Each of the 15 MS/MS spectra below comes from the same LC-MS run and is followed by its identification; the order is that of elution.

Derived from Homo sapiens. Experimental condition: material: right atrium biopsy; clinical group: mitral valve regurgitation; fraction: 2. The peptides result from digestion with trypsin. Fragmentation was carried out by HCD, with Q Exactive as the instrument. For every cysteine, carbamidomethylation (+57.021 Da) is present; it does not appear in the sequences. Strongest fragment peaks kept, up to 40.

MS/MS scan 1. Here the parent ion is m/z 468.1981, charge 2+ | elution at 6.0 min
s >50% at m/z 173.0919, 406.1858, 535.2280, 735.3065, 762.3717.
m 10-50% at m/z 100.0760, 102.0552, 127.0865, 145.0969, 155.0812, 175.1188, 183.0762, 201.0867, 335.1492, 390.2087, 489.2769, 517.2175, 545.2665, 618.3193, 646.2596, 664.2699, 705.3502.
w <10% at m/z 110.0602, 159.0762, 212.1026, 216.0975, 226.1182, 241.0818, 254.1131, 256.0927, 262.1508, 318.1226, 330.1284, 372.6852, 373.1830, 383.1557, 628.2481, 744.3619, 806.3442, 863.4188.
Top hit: EAAEEACR
Estimated confidence: 99%
Source protein: Mitochondrial intermediate peptidase (MIPEP, Q99797); Location: 136-143; Protein's organism: Homo sapiens
Fragment annotation: 102.0552 = a1, 173.0919 = a2, 175.1188 = y1, 183.0762 = b2-H2O, 201.0867 = b2, 254.1131 = b3-H2O, 318.1226 = y2-NH3, 330.1284 = internal AEE, 335.1492 = y2, 383.1557 = b4-H2O, 406.1858 = y3, 517.2175 = y4-H2O, 535.2280 = y4, 646.2596 = y5-H2O, 664.2699 = y5, 735.3065 = y6, 806.3442 = y7

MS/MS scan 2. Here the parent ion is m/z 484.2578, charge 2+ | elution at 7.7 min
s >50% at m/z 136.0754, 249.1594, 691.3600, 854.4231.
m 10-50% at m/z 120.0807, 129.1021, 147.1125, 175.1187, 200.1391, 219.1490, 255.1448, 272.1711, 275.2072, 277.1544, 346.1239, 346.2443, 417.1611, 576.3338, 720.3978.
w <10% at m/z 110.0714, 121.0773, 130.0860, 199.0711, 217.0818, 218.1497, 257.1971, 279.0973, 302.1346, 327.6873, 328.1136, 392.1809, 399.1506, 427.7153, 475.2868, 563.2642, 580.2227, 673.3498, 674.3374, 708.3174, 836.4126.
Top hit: LYDTEAKK
Estimated confidence: 99%
Source protein: WD repeat-containing protein 91 (WDR91, A4D1P6); Location: 477-484; Protein's organism: Homo sapiens
Fragment annotation: 129.1021 = y1-H2O, 130.0860 = y1-NH3, 136.0754 = Y immonium, 147.1125 = y1, 199.0711 = internal DT-H2O, 200.1391 = internal AK, 217.0818 = internal DT, 249.1594 = a2, 257.1971 = y2-H2O, 275.2072 = y2, 277.1544 = b2, 279.0973 = internal YD, 302.1346 = internal TEA, 328.1136 = internal DTE-H2O, 346.1239 = internal DTE, 346.2443 = y3, 392.1809 = b3, 417.1611 = internal DTEA, 427.7153 = y7^2+, 475.2868 = y4, 576.3338 = y5, 673.3498 = y6-H2O, 674.3374 = y6-NH3, 691.3600 = y6, 836.4126 = y7-H2O, 854.4231 = y7

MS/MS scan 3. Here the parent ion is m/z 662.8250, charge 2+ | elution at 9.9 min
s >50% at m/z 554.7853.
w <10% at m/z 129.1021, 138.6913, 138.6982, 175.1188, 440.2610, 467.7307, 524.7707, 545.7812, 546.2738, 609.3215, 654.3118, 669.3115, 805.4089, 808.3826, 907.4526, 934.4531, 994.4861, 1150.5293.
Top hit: TDPSVRPMHER
Estimated confidence: 90%
Source protein: OCIA domain-containing protein 1 (OCIAD1, Q9NX40); Location: 218-228; Protein's organism: Homo sapiens
Fragment annotation: 175.1188 = y1, 440.2610 = internal PSVR, 545.7812 = y9-H2O^2+, 546.2738 = y9-NH3^2+, 554.7853 = y9^2+, 654.3118 = precursor-NH3^2+, 669.3115 = y5, 808.3826 = y6-NH3, 907.4526 = y7-NH3, 994.4861 = y8-NH3, 1150.5293 = b10

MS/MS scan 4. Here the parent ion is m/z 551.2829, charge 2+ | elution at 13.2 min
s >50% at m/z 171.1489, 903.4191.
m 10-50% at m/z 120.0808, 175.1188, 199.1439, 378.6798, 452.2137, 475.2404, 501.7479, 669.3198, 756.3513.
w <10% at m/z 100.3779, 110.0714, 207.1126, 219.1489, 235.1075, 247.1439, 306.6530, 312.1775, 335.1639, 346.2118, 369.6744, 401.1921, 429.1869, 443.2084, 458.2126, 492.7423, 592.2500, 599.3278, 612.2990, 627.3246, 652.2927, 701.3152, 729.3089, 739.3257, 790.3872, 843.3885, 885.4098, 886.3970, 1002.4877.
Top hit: VVFSGHYHR
Estimated confidence: 99%
Source protein: Serine/threonine-protein phosphatase CPPED1 (CPPED1, Q9BRF8); Location: 242-250; Protein's organism: Homo sapiens
Fragment annotation: 110.0714 = H immonium, 120.0808 = F immonium, 171.1489 = a2, 175.1188 = y1, 199.1439 = b2, 207.1126 = internal FS-CO, 219.1489 = internal VF-CO, 235.1075 = internal FS, 247.1439 = internal VF, 306.6530 = y4^2+, 312.1775 = y2, 335.1639 = y5^2+, 346.2118 = b3, 369.6744 = y6-H2O^2+, 378.6798 = y6^2+, 429.1869 = internal FSGH, 443.2084 = y7-H2O^2+, 452.2137 = y7^2+, 458.2126 = y3-NH3, 475.2404 = y3, 492.7423 = y8-H2O^2+, 501.7479 = y8^2+, 599.3278 = a6, 612.2990 = y4, 627.3246 = b6, 652.2927 = y5-NH3, 669.3198 = y5, 739.3257 = y6-NH3, 756.3513 = y6, 790.3872 = b7, 885.4098 = y7-H2O, 886.3970 = y7-NH3, 903.4191 = y7, 1002.4877 = y8

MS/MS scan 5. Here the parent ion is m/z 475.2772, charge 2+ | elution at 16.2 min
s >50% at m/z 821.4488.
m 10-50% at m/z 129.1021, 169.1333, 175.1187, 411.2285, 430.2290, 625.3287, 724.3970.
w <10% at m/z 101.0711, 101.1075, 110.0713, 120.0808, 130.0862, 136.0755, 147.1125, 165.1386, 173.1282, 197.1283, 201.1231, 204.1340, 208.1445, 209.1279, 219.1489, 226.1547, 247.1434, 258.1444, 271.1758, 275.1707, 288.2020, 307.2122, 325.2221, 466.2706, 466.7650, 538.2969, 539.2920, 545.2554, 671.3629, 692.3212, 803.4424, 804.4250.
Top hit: KPVSSYLR
Estimated confidence: 99%
Source protein: Transcription factor A, mitochondrial (TFAM, Q00059); Location: 52-59; Protein's organism: Homo sapiens
Fragment annotation: 101.1075 = a1, 136.0755 = Y immonium, 169.1333 = internal PV-CO, 175.1187 = y1, 197.1283 = internal PV, 208.1445 = b2-H2O, 209.1279 = b2-NH3, 226.1547 = b2, 271.1758 = y2-NH3, 288.2020 = y2, 307.2122 = b3-H2O, 325.2221 = b3, 411.2285 = y7^2+, 466.2706 = precursor-H2O^2+, 466.7650 = precursor-NH3^2+, 538.2969 = y4, 625.3287 = y5, 724.3970 = y6, 803.4424 = y7-H2O, 804.4250 = y7-NH3, 821.4488 = y7

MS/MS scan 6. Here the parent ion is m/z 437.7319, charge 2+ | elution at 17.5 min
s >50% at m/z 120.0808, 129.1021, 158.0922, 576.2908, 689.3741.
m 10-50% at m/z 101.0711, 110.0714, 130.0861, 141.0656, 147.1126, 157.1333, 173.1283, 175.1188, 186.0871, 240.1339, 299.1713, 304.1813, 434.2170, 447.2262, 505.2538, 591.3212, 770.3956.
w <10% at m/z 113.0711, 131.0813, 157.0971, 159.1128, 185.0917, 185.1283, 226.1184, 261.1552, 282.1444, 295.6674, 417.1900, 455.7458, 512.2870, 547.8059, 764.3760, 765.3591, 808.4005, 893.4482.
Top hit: NALAACVR
Estimated confidence: 99%
Source protein: Dihydroxyacetone phosphate acyltransferase (GNPAT, O15228); Location: 630-637; Protein's organism: Homo sapiens
Fragment annotation: 157.1333 = internal AL-CO, 158.0922 = a2, 175.1188 = y1, 185.1283 = internal AL, 186.0871 = b2, 282.1444 = b3-NH3, 299.1713 = b3, 417.1900 = y3-NH3, 434.2170 = y3, 505.2538 = y4, 576.2908 = y5, 689.3741 = y6

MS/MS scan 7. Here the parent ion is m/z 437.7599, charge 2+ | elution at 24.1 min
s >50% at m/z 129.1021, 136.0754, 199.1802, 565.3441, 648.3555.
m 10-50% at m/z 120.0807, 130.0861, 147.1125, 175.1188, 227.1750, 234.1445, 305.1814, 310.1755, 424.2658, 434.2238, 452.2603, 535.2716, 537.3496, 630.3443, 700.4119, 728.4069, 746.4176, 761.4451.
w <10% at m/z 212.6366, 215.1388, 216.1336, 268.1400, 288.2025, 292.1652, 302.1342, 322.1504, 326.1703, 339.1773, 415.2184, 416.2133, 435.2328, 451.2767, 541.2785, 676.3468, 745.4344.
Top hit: [-17.0265]-QRAILYK
Estimated confidence: 99%
Source protein: Large ribosomal subunit protein eL8 (RPL7A, P62424); Location: 66-72; Protein's organism: Homo sapiens
Fragment annotation: 129.1021 = y1-H2O, 130.0861 = y1-NH3, 136.0754 = Y immonium, 147.1125 = y1, 199.1802 = internal IL-CO, 227.1750 = internal IL, 268.1400 = b2, 292.1652 = y2-H2O, 310.1755 = y2, 322.1504 = b3-NH3, 339.1773 = b3, 424.2658 = a4, 435.2328 = b4-NH3, 452.2603 = b4, 537.3496 = a5, 565.3441 = b5, 700.4119 = a6, 728.4069 = b6

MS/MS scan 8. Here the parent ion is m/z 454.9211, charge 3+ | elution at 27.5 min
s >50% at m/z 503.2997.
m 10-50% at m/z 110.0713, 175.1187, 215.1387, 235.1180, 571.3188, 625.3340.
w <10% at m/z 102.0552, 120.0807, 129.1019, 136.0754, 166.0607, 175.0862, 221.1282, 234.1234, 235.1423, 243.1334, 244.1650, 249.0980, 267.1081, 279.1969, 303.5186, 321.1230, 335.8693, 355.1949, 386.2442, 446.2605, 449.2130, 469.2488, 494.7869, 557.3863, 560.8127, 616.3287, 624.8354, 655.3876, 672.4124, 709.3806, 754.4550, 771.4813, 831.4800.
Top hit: LEDPHVDIIRR
Estimated confidence: 99%
Source protein: Transmembrane protein 43 (TMEM43, Q9BTV4); Location: 211-221; Protein's organism: Homo sapiens
Fragment annotation: 102.0552 = E immonium, 110.0713 = H immonium, 175.1187 = y1, 215.1387 = a2, 235.1180 = internal PH, 243.1334 = b2, 279.1969 = y4^2+, 335.8693 = y8^3+, 386.2442 = y6^2+, 446.2605 = y7-NH3^2+, 449.2130 = internal DPHV, 494.7869 = y8-NH3^2+, 503.2997 = y8^2+, 557.3863 = y4, 560.8127 = y9^2+, 616.3287 = y10-H2O^2+, 625.3340 = y10^2+, 655.3876 = y5-NH3, 672.4124 = y5, 754.4550 = y6-NH3, 771.4813 = y6

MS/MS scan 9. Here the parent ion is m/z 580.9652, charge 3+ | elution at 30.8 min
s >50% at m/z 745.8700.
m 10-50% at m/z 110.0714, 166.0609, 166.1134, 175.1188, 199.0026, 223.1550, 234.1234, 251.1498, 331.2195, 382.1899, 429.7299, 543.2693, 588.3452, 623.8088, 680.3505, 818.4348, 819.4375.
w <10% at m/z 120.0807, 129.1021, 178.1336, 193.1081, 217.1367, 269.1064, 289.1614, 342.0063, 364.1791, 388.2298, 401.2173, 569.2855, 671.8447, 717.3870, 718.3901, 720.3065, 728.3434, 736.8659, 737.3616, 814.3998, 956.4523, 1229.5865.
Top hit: LHMLSSVDLNGQDRR
Estimated confidence: 99%
Source protein: Very low-density lipoprotein receptor (VLDLR, P98155); Location: 621-635; Protein's organism: Homo sapiens
Fragment annotation: 110.0714 = H immonium, 166.1134 = y2^2+, 175.1188 = y1, 223.1550 = a2, 251.1498 = b2, 269.1064 = internal HM, 331.2195 = y2, 364.1791 = b3-H2O, 382.1899 = b3, 429.7299 = y7^2+, 543.2693 = y14^3+, 623.8088 = y11^2+, 671.8447 = y12-NH3^2+, 680.3505 = y12^2+, 728.3434 = y6-NH3, 736.8659 = y13-H2O^2+, 737.3616 = y13-NH3^2+, 745.8700 = y13^2+, 814.3998 = y14^2+, 956.4523 = y8-NH3, 1229.5865 = y11-NH3

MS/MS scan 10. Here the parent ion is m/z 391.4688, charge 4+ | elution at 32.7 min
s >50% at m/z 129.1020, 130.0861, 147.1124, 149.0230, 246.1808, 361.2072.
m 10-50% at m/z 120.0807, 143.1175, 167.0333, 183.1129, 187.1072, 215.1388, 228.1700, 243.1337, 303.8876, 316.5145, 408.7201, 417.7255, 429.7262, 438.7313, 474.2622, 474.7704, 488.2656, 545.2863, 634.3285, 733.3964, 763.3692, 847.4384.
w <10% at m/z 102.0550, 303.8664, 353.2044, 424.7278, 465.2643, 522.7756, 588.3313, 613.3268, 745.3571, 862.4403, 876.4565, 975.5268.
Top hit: LEKDRFSVNLDVK
Estimated confidence: 99%
Source protein: Alpha-crystallin B chain (CRYAB, P02511); Location: 70-82; Protein's organism: Homo sapiens
Fragment annotation: 102.0550 = E immonium, 120.0807 = F immonium, 129.1020 = y1-H2O, 130.0861 = y1-NH3, 147.1124 = y1, 187.1072 = internal SV, 215.1388 = a2, 228.1700 = y2-H2O, 243.1337 = b2, 246.1808 = y2, 361.2072 = y3, 429.7262 = b7-H2O^2+, 438.7313 = b7^2+, 488.2656 = b8^2+, 545.2863 = b9^2+, 588.3313 = y5, 876.4565 = b7, 975.5268 = b8

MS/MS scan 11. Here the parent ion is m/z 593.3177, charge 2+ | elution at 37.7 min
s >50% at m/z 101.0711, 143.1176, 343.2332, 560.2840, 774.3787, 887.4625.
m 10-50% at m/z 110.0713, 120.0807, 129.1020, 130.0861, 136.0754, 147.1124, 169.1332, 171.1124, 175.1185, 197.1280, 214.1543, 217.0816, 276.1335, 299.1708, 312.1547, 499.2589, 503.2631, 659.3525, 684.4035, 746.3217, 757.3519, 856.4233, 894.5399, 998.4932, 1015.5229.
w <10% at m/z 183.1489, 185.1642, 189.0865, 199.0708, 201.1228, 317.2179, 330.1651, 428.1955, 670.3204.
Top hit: GLQIDVGCPVK
Estimated confidence: 99%
Source protein: Ubiquitin carboxyl-terminal hydrolase CYLD (CYLD, Q9NQC7); Location: 122-132; Protein's organism: Homo sapiens
Fragment annotation: 101.0711 = Q immonium, 129.1020 = y1-H2O, 130.0861 = y1-NH3, 143.1176 = a2, 147.1124 = y1, 169.1332 = internal PV-CO, 171.1124 = b2, 197.1280 = internal PV, 299.1708 = b3, 343.2332 = y3, 499.2589 = y9-H2O^2+, 503.2631 = y4, 560.2840 = y5, 659.3525 = y6, 757.3519 = y7-NH3, 774.3787 = y7, 887.4625 = y8, 998.4932 = y9-NH3, 1015.5229 = y9

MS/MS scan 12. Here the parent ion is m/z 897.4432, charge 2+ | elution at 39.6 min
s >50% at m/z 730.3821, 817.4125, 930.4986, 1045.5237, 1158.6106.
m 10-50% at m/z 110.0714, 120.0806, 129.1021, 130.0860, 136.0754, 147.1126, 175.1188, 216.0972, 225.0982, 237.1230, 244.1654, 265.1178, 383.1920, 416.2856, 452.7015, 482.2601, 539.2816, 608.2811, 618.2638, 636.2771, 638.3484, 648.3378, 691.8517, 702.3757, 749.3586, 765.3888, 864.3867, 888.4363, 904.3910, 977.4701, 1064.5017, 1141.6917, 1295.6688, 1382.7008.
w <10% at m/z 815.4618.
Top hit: TYFSHLDLSPGSSQVR
Estimated confidence: 99%
Source protein: Hemoglobin subunit theta-1 (HBQ1, P09105); Location: 42-57; Protein's organism: Homo sapiens
Fragment annotation: 110.0714 = H immonium, 120.0806 = F immonium, 136.0754 = Y immonium, 175.1188 = y1, 216.0972 = internal SQ, 225.0982 = internal SH, 237.1230 = a2, 265.1178 = b2, 608.2811 = a5, 618.2638 = b5-H2O, 636.2771 = b5, 648.3378 = y12^2+, 691.8517 = y13^2+, 730.3821 = y7, 749.3586 = b6, 765.3888 = y14^2+, 817.4125 = y8, 864.3867 = b7, 888.4363 = precursor-H2O^2+, 930.4986 = y9, 977.4701 = b8, 1045.5237 = y10, 1064.5017 = b9, 1158.6106 = y11, 1295.6688 = y12, 1382.7008 = y13

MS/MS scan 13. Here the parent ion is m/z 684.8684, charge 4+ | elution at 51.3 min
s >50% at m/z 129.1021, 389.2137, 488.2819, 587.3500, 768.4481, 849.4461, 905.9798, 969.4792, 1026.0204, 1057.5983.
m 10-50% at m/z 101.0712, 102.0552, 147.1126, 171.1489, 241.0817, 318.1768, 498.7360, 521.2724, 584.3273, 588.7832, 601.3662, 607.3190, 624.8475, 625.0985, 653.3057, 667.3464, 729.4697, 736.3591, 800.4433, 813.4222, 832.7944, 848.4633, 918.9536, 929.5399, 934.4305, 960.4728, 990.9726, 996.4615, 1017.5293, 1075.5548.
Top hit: [-17.0265]-QEPPKIHLDCPGRIPDTIVVVAGNK
Estimated confidence: 99%
Source protein: Myosin-binding protein C, cardiac-type (MYBPC3, Q14896); Location: 642-666; Protein's organism: Homo sapiens
Fragment annotation: 101.0712 = Q immonium, 102.0552 = E immonium, 129.1021 = y1-H2O, 147.1126 = y1, 241.0817 = b2, 318.1768 = y3, 389.2137 = y4, 488.2819 = y5, 521.2724 = b9^2+, 587.3500 = y6, 624.8475 = y23^4+, 625.0985 = y23^4+ M+1, 768.4481 = y15^2+, 800.4433 = y22^3+, 813.4222 = b7, 832.7944 = y23^3+, 848.4633 = y16^2+, 905.9798 = y17^2+, 918.9536 = b16^2+, 960.4728 = b17-H2O^2+, 969.4792 = b17^2+, 1026.0204 = b18^2+, 1075.5548 = b19^2+

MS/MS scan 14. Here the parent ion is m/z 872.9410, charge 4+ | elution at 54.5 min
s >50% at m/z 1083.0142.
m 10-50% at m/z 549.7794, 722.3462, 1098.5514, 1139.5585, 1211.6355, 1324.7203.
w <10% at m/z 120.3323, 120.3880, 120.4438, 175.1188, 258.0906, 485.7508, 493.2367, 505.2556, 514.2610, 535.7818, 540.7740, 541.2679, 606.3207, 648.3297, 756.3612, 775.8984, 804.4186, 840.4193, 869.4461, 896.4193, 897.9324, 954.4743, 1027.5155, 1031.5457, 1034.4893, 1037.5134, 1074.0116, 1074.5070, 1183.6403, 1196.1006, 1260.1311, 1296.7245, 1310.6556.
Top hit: NIRENEITGALLPCLDESRFENLGVSSLGER
Estimated confidence: 99%
Source protein: Deoxynucleoside triphosphate triphosphohydrolase SAMHD1 (SAMHD1, Q9Y3Z3); Location: 67-97; Protein's organism: Homo sapiens
Fragment annotation: 175.1188 = y1, 258.0906 = internal PC, 485.7508 = b8^2+, 505.2556 = b9-H2O^2+, 514.2610 = b9^2+, 540.7740 = b10-H2O^2+, 541.2679 = b10-NH3^2+, 549.7794 = b10^2+, 606.3207 = b11^2+, 648.3297 = y6, 722.3462 = y19^3+, 756.3612 = b6, 775.8984 = y14^2+, 804.4186 = y8, 840.4193 = y15^2+, 869.4461 = b7, 897.9324 = y16^2+, 954.4743 = y17^2+, 1027.5155 = b9, 1031.5457 = y10, 1034.4893 = y18^2+, 1074.0116 = y19-H2O^2+, 1074.5070 = y19-NH3^2+, 1083.0142 = y19^2+, 1098.5514 = b10, 1139.5585 = y20^2+, 1183.6403 = a11, 1196.1006 = y21^2+, 1211.6355 = b11, 1260.1311 = y23^2+, 1296.7245 = a12, 1310.6556 = y24^2+, 1324.7203 = b12

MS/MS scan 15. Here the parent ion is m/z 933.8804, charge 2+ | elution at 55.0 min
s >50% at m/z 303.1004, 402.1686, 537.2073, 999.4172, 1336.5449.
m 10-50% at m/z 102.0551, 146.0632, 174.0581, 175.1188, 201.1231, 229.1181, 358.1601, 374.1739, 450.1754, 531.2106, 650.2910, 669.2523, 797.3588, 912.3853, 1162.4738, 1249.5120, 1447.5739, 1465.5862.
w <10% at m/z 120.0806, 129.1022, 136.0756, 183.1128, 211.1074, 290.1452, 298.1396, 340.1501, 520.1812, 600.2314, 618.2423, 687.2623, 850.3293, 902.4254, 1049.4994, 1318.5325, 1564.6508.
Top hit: [+42.0106]-MEVESSYSDFISCDR
Estimated confidence: 99%
Source protein: cAMP-dependent protein kinase inhibitor gamma (PKIG, Q9Y2B9); Location: 2-16; Protein's organism: Homo sapiens
Fragment annotation: 102.0551 = E immonium, 120.0806 = F immonium, 136.0756 = Y immonium, 146.0632 = a1, 174.0581 = b1, 175.1188 = y1, 183.1128 = internal IS-H2O, 201.1231 = internal IS, 211.1074 = internal EV-H2O, 229.1181 = internal EV, 290.1452 = y2, 303.1004 = b2, 340.1501 = internal EVE-H2O, 358.1601 = internal EVE, 374.1739 = a3, 402.1686 = b3, 450.1754 = y3, 520.1812 = y4-NH3, 531.2106 = b4, 537.2073 = y4, 600.2314 = b5-H2O, 618.2423 = b5, 650.2910 = y5, 687.2623 = b6-H2O, 797.3588 = y6, 850.3293 = b7-H2O, 912.3853 = y7, 999.4172 = y8, 1162.4738 = y9, 1249.5120 = y10, 1318.5325 = y11-H2O, 1336.5449 = y11, 1447.5739 = y12-H2O, 1465.5862 = y12, 1564.6508 = y13